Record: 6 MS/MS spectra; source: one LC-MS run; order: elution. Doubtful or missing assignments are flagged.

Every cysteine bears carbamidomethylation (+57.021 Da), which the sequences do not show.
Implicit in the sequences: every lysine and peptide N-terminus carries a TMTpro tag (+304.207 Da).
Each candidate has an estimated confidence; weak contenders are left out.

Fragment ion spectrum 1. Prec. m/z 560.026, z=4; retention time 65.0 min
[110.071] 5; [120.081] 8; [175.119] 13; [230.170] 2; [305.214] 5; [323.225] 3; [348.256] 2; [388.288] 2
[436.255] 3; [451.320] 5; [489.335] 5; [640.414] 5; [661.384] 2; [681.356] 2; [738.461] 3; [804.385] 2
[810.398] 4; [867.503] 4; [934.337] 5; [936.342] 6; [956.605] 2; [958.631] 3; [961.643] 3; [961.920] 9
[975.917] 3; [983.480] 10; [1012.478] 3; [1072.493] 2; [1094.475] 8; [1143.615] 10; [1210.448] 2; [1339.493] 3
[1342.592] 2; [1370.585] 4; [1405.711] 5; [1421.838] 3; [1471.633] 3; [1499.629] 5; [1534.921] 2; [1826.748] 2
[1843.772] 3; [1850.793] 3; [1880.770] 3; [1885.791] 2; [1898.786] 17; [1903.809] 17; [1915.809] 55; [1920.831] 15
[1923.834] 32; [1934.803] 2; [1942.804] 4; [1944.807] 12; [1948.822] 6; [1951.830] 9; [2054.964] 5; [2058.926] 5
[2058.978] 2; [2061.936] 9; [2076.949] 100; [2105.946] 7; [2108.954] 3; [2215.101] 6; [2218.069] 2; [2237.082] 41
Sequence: MTGSEFDFEEMKR + a sodium ion in place of a proton (+21.982 Da) (site open) 0.40
What each peak is:
[110.071] 5 "unknown"; [120.081] 8 "Imm-F"; [175.119] 13 "y1"; [230.170] 2 "unknown"; [305.214] 5 "tag ion"; [323.225] 3 "unknown"; [348.256] 2 "unknown"; [388.288] 2 "unknown"
[436.255] 3 "b1"; [451.320] 5 "unknown"; [489.335] 5 "unknown"; [640.414] 5 "unknown"; [661.384] 2 "unknown"; [681.356] 2 "b4"; [738.461] 3 "y3"; [804.385] 2 "unknown"
[810.398] 4 "unknown"; [867.503] 4 "y4"; [934.337] 5 "unknown"; [936.342] 6 "unknown"; [956.605] 2 "unknown"; [958.631] 3 "unknown"; [961.643] 3 "unknown"; [961.920] 9 "unknown"
[975.917] 3 "unknown"; [983.480] 10 "unknown"; [1012.478] 3 "unknown"; [1072.493] 2 "unknown"; [1094.475] 8 "b7"; [1143.615] 10 "y6"; [1210.448] 2 "unknown"; [1339.493] 3 "unknown"
[1342.592] 2 "a9"; [1370.585] 4 "b9"; [1405.711] 5 "y8"; [1421.838] 3 "unknown"; [1471.633] 3 "a10"; [1499.629] 5 "b10"; [1534.921] 2 "unknown"; [1826.748] 2 "unknown"
[1843.772] 3 "unknown"; [1850.793] 3 "unknown"; [1880.770] 3 "unknown"; [1885.791] 2 "unknown"; [1898.786] 17 "unknown"; [1903.809] 17 "unknown"; [1915.809] 55 "unknown"; [1920.831] 15 "unknown"
[1923.834] 32 "unknown"; [1934.803] 2 "unknown"; [1942.804] 4 "unknown"; [1944.807] 12 "unknown"; [1948.822] 6 "unknown"; [1951.830] 9 "unknown"; [2054.964] 5 "unknown"; [2058.926] 5 "unknown"
[2058.978] 2 "unknown"; [2061.936] 9 "unknown"; [2076.949] 100 "unknown"; [2105.946] 7 "unknown"; [2108.954] 3 "unknown"; [2215.101] 6 "unknown"; [2218.069] 2 "unknown"; [2237.082] 41 "precursor"

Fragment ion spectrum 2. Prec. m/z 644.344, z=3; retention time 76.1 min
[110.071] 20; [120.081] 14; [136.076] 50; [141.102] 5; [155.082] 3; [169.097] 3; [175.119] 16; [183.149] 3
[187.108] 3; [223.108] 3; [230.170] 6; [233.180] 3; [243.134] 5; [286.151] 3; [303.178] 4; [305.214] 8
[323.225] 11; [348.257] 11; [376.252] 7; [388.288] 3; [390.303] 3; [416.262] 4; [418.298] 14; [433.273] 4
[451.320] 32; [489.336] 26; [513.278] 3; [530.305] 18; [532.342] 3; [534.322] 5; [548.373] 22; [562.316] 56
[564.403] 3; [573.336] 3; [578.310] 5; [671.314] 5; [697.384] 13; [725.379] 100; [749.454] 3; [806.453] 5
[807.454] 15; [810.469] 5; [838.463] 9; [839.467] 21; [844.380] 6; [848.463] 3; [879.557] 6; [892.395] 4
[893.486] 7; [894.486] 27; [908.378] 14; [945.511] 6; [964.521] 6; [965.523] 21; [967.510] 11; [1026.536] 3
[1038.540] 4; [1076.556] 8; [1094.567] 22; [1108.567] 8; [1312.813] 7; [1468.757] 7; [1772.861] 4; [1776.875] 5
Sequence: AGEYLEASYLNLQR 0.99
Molecular formula: C80[13C]7H136N20[15N]2O27; Cleavages seen: 12 of 13; Source protein: Complement C3 (C3, P01026); Protein's organism: Rattus norvegicus
What each peak is:
[110.071] 20 "unknown"; [120.081] 14 "unknown"; [136.076] 50 "Imm-Y"; [141.102] 5 "unknown"; [155.082] 3 "unknown"; [169.097] 3 "unknown"; [175.119] 16 "y1"; [183.149] 3 "unknown"
[187.108] 3 "unknown"; [223.108] 3 "unknown"; [230.170] 6 "unknown"; [233.180] 3 "unknown"; [243.134] 5 "LE internal"; [286.151] 3 "y2-17"; [303.178] 4 "y2"; [305.214] 8 "tag ion"
[323.225] 11 "unknown"; [348.257] 11 "a1"; [376.252] 7 "b1"; [388.288] 3 "unknown"; [390.303] 3 "unknown"; [416.262] 4 "y3"; [418.298] 14 "unknown"; [433.273] 4 "b2"
[451.320] 32 "unknown"; [489.336] 26 "unknown"; [513.278] 3 "y4-17"; [530.305] 18 "y4"; [532.342] 3 "unknown"; [534.322] 5 "a3"; [548.373] 22 "unknown"; [562.316] 56 "b3"
[564.403] 3 "unknown"; [573.336] 3 "unknown"; [578.310] 5 "unknown"; [671.314] 5 "unknown"; [697.384] 13 "a4"; [725.379] 100 "b4"; [749.454] 3 "unknown"; [806.453] 5 "y6"
[807.454] 15 "unknown"; [810.469] 5 "a5"; [838.463] 9 "b5"; [839.467] 21 "unknown"; [844.380] 6 "unknown"; [848.463] 3 "unknown"; [879.557] 6 "unknown"; [892.395] 4 "unknown"
[893.486] 7 "y7"; [894.486] 27 "unknown"; [908.378] 14 "unknown"; [945.511] 6 "unknown"; [964.521] 6 "y8"; [965.523] 21 "unknown"; [967.510] 11 "b6"; [1026.536] 3 "unknown"
[1038.540] 4 "b7"; [1076.556] 8 "unknown"; [1094.567] 22 "unknown"; [1108.567] 8 "unknown"; [1312.813] 7 "unknown"; [1468.757] 7 "unknown"; [1772.861] 4 "unknown"; [1776.875] 5 "unknown"

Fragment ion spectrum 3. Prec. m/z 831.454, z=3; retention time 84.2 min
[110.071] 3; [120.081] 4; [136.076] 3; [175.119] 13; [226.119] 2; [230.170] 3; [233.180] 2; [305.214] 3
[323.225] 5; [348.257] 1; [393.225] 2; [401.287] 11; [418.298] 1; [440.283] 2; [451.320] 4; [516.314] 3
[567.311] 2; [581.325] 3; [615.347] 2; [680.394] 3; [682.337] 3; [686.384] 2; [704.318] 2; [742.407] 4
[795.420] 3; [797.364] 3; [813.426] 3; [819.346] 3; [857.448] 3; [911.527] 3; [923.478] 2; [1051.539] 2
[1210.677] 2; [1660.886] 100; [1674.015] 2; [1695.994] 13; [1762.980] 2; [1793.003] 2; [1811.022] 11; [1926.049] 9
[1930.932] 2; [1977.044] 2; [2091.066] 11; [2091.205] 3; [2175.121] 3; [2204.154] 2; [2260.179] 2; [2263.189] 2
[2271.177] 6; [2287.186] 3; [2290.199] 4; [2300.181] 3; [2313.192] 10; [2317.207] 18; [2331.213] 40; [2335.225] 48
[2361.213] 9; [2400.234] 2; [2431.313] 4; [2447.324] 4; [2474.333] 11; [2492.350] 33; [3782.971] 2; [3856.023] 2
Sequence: FDDDKVSIVTPEDILR with a sodium ion in place of a proton (+21.982 Da) (unlocalised) 0.40
What each peak is:
[110.071] 3 "unknown"; [120.081] 4 "Imm-F"; [136.076] 3 "unknown"; [175.119] 13 "y1"; [226.119] 2 "unknown"; [230.170] 3 "unknown"; [233.180] 2 "unknown"; [305.214] 3 "tag ion"
[323.225] 5 "unknown"; [348.257] 1 "unknown"; [393.225] 2 "unknown"; [401.287] 11 "y3"; [418.298] 1 "unknown"; [440.283] 2 "unknown"; [451.320] 4 "unknown"; [516.314] 3 "y4"
[567.311] 2 "b2"; [581.325] 3 "unknown"; [615.347] 2 "unknown"; [680.394] 3 "unknown"; [682.337] 3 "b3"; [686.384] 2 "unknown"; [704.318] 2 "unknown"; [742.407] 4 "y6"
[795.420] 3 "unknown"; [797.364] 3 "unknown"; [813.426] 3 "unknown"; [819.346] 3 "b4"; [857.448] 3 "unknown"; [911.527] 3 "unknown"; [923.478] 2 "unknown"; [1051.539] 2 "unknown"
[1210.677] 2 "unknown"; [1660.886] 100 "unknown"; [1674.015] 2 "y12"; [1695.994] 13 "unknown"; [1762.980] 2 "unknown"; [1793.003] 2 "y13-18"; [1811.022] 11 "y13"; [1926.049] 9 "y14"
[1930.932] 2 "unknown"; [1977.044] 2 "b12"; [2091.066] 11 "unknown"; [2091.205] 3 "unknown"; [2175.121] 3 "unknown"; [2204.154] 2 "unknown"; [2260.179] 2 "unknown"; [2263.189] 2 "unknown"
[2271.177] 6 "unknown"; [2287.186] 3 "unknown"; [2290.199] 4 "unknown"; [2300.181] 3 "unknown"; [2313.192] 10 "unknown"; [2317.207] 18 "unknown"; [2331.213] 40 "unknown"; [2335.225] 48 "unknown"
[2361.213] 9 "unknown"; [2400.234] 2 "unknown"; [2431.313] 4 "unknown"; [2447.324] 4 "unknown"; [2474.333] 11 "unknown"; [2492.350] 33 "precursor"; [3782.971] 2 "unknown"; [3856.023] 2 "unknown"

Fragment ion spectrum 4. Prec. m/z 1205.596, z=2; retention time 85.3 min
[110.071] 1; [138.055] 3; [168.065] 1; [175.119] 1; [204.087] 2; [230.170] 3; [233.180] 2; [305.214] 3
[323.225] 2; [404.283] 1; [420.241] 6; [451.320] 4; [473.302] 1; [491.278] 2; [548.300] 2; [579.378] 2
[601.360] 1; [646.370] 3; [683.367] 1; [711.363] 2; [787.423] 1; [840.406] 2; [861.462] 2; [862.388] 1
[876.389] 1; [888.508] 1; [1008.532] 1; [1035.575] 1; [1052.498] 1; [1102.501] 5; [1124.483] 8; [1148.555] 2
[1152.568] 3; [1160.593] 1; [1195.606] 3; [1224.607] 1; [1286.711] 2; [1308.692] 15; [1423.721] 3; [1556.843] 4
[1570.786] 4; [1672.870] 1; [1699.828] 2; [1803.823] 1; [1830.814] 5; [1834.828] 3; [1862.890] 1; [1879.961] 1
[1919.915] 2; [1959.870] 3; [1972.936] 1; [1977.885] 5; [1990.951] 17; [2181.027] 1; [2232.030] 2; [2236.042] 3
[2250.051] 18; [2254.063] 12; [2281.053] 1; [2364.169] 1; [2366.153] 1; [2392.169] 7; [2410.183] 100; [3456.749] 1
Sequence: no confident match

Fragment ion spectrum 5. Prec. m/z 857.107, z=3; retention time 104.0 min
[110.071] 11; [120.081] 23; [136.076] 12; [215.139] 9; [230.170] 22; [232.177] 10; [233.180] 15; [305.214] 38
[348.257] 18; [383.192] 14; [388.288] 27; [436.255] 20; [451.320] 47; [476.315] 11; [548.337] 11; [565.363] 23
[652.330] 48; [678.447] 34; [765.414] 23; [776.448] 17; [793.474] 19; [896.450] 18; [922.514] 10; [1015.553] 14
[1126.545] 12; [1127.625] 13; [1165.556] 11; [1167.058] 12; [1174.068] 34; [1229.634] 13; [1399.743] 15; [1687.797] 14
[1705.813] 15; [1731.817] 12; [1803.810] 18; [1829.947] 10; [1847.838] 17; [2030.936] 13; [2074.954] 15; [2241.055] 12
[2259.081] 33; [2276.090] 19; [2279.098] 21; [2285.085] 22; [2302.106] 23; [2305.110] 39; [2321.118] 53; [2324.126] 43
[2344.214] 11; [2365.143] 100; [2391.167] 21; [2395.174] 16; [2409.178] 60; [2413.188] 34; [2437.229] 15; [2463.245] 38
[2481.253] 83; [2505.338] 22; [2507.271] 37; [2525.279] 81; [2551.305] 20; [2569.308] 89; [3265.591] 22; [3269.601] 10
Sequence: MTDIMTEGITIVEDINK with a calcium ion in place of two protons (+37.947 Da) (unlocalised) 0.90
Source protein: Syntaxin-binding protein 1 (Stxbp1, P61765); Protein's organism: Rattus norvegicus
What each peak is:
[110.071] 11 "unknown"; [120.081] 23 "unknown"; [136.076] 12 "unknown"; [215.139] 9 "unknown"; [230.170] 22 "unknown"; [232.177] 10 "unknown"; [233.180] 15 "unknown"; [305.214] 38 "tag ion"
[348.257] 18 "unknown"; [383.192] 14 "unknown"; [388.288] 27 "unknown"; [436.255] 20 "b1"; [451.320] 47 "y1"; [476.315] 11 "unknown"; [548.337] 11 "y2-17"; [565.363] 23 "y2"
[652.330] 48 "b3"; [678.447] 34 "y3"; [765.414] 23 "b4"; [776.448] 17 "y4-17"; [793.474] 19 "y4"; [896.450] 18 "b5"; [922.514] 10 "unknown"; [1015.553] 14 "unknown"
[1126.545] 12 "b7"; [1127.625] 13 "unknown"; [1165.556] 11 "b8-18"; [1167.058] 12 "unknown"; [1174.068] 34 "unknown"; [1229.634] 13 "unknown"; [1399.743] 15 "unknown"; [1687.797] 14 "unknown"
[1705.813] 15 "unknown"; [1731.817] 12 "unknown"; [1803.810] 18 "unknown"; [1829.947] 10 "unknown"; [1847.838] 17 "unknown"; [2030.936] 13 "unknown"; [2074.954] 15 "unknown"; [2241.055] 12 "unknown"
[2259.081] 33 "unknown"; [2276.090] 19 "unknown"; [2279.098] 21 "unknown"; [2285.085] 22 "unknown"; [2302.106] 23 "unknown"; [2305.110] 39 "unknown"; [2321.118] 53 "unknown"; [2324.126] 43 "unknown"
[2344.214] 11 "unknown"; [2365.143] 100 "unknown"; [2391.167] 21 "unknown"; [2395.174] 16 "unknown"; [2409.178] 60 "unknown"; [2413.188] 34 "unknown"; [2437.229] 15 "unknown"; [2463.245] 38 "unknown"
[2481.253] 83 "unknown"; [2505.338] 22 "unknown"; [2507.271] 37 "unknown"; [2525.279] 81 "unknown"; [2551.305] 20 "unknown"; [2569.308] 89 "precursor"; [3265.591] 22 "unknown"; [3269.601] 10 "unknown"

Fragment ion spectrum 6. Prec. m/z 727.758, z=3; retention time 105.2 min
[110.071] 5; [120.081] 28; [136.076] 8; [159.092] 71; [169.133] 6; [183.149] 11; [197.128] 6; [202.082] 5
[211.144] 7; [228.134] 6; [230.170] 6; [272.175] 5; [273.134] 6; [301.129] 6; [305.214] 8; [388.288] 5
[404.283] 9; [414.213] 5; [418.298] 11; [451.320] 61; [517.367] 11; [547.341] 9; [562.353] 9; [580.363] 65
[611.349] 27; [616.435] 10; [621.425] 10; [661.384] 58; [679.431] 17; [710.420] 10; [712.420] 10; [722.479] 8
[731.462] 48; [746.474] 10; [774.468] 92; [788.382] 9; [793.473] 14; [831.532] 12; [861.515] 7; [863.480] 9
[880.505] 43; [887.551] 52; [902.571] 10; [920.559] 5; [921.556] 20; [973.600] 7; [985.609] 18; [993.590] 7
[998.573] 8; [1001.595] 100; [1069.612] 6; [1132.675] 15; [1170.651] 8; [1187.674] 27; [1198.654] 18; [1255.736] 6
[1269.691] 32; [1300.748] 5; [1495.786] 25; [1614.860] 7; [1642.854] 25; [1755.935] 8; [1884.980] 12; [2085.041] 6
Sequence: IENLLNWLSNVEK picked at isotope +1 0.99
Molecular formula: C87[13C]14H164N20[15N]4O28; Cleavages seen: 12 of 12
What each peak is:
[110.071] 5 "unknown"; [120.081] 28 "unknown"; [136.076] 8 "unknown"; [159.092] 71 "Imm-W"; [169.133] 6 "unknown"; [183.149] 11 "unknown"; [197.128] 6 "unknown"; [202.082] 5 "SN internal"
[211.144] 7 "unknown"; [228.134] 6 "NL internal"; [230.170] 6 "unknown"; [272.175] 5 "unknown"; [273.134] 6 "NW-28 internal"; [301.129] 6 "NW internal"; [305.214] 8 "tag ion"; [388.288] 5 "unknown"
[404.283] 9 "unknown"; [414.213] 5 "LNW internal"; [418.298] 11 "b1"; [451.320] 61 "y1"; [517.367] 11 "unknown"; [547.341] 9 "b2"; [562.353] 9 "y2-18"; [580.363] 65 "y2"
[611.349] 27 "unknown"; [616.435] 10 "unknown"; [621.425] 10 "unknown"; [661.384] 58 "b3"; [679.431] 17 "y3"; [710.420] 10 "unknown"; [712.420] 10 "unknown"; [722.479] 8 "unknown"
[731.462] 48 "unknown"; [746.474] 10 "a4"; [774.468] 92 "b4"; [788.382] 9 "unknown"; [793.473] 14 "y4"; [831.532] 12 "unknown"; [861.515] 7 "unknown"; [863.480] 9 "y5-17"
[880.505] 43 "y5"; [887.551] 52 "b5"; [902.571] 10 "unknown"; [920.559] 5 "unknown"; [921.556] 20 "unknown"; [973.600] 7 "a6"; [985.609] 18 "unknown"; [993.590] 7 "y6"
[998.573] 8 "unknown"; [1001.595] 100 "b6"; [1069.612] 6 "unknown"; [1132.675] 15 "unknown"; [1170.651] 8 "b7-17"; [1187.674] 27 "b7"; [1198.654] 18 "unknown"; [1255.736] 6 "unknown"
[1269.691] 32 "unknown"; [1300.748] 5 "b8"; [1495.786] 25 "unknown"; [1614.860] 7 "unknown"; [1642.854] 25 "unknown"; [1755.935] 8 "unknown"; [1884.980] 12 "unknown"; [2085.041] 6 "unknown"

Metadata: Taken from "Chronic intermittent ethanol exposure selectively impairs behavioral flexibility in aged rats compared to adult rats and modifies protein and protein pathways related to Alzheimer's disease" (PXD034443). Material from Rattus norvegicus was analysed. The protein sample was treated with trypsin for digestion. The mass spectrometer was Q Exactive HF.